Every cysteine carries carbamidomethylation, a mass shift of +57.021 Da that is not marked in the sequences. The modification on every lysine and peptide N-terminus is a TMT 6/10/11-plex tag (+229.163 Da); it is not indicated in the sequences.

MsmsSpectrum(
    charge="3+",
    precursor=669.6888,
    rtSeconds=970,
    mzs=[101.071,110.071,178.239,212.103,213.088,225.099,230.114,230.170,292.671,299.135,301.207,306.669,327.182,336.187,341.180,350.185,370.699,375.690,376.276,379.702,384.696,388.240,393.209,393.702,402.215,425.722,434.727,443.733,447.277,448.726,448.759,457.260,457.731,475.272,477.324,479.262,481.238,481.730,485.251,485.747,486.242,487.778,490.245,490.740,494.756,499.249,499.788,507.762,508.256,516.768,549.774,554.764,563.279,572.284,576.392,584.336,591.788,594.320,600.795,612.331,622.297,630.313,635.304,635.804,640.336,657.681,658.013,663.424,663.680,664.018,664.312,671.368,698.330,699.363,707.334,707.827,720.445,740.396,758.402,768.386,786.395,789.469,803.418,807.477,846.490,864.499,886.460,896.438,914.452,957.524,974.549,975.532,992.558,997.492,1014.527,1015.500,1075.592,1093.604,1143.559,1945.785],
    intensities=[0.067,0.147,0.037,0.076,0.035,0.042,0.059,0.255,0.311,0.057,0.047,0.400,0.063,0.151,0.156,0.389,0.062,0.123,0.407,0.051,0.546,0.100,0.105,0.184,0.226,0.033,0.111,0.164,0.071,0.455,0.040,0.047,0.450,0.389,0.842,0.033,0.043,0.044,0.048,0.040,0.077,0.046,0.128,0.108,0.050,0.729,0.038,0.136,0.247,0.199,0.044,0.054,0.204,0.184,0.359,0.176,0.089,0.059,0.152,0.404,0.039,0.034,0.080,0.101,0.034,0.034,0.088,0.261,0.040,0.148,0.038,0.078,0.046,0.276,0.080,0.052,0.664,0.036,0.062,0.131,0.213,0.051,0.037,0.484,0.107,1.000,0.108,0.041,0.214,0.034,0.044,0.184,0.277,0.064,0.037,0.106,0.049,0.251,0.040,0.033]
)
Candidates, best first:
1. ASSHSSQTQGSGSVTK (99%)
Modifications: only the fixed ones; Calculated mass: 2006.0434 Da; Cleavages seen: 15 of 15; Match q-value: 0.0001; Taxon: Felis catus; Measured neutral mass: 2006.045 Da
Fragment ions: 101.071 [imm. Q]; 110.071 [imm. H]; 212.103 [internal-QT-H2O]; 225.099 [internal-SH]; 230.114 [internal-QT]; 230.170 [whole tag]; 301.207 [b(1)]; 306.669 [b(4)++]; 341.180 [b(5)-H2O++]; 350.185 [b(5)++]; 376.276 [y(1)]; 384.696 [b(6)-H2O++]; 388.240 [b(2)]; 393.702 [b(6)++]; 447.277 [a(3)]; 448.726 [b(7)-H2O++]; 457.260 [b(3)-H2O]; 457.731 [b(7)++]; 475.272 [b(3)]; 477.324 [y(2)]; 487.778 [y(8)-H2O++]; 499.249 [b(8)-H2O++]; 508.256 [b(8)++]; 563.279 [b(9)-H2O++]; 572.284 [b(9)++]; 576.392 [y(3)]; 584.336 [a(4)]; 591.788 [b(10)-H2O++]; 594.320 [b(4)-H2O]; 600.795 [b(10)++]; 612.331 [b(4)]; 635.304 [b(11)-H2O++]; 635.804 [b(11)-H2O++ isotope]; 663.424 [y(4)]; 663.680 [prec-H2O+++]; 664.018 [prec-NH3+++]; 664.312 [b(12)-NH3++]; 671.368 [a(5)]; 699.363 [b(5)]; 707.334 [b(13)-H2O++]; 707.827 [b(13)-NH3++]; 720.445 [y(5)]; 758.402 [a(6)]; 768.386 [b(6)-H2O]; 786.395 [b(6)]; 789.469 [y(6)-H2O]; 807.477 [y(6)]; 846.490 [y(7)-H2O]; 864.499 [y(7)]; 886.460 [a(7)]; 896.438 [b(7)-H2O]; 914.452 [b(7)]; 974.549 [y(8)-H2O]; 975.532 [y(8)-NH3]; 992.558 [y(8)]; 997.492 [b(8)-H2O]; 1015.500 [b(8)]; 1075.592 [y(9)-H2O]; 1093.604 [y(9)]; 1143.559 [b(9)]

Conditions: The specimen is from Felis catus. Sample conditions: material: kidney medulla. Cleavage enzyme: trypsin. Mass spectrometer used: Orbitrap Fusion Lumos.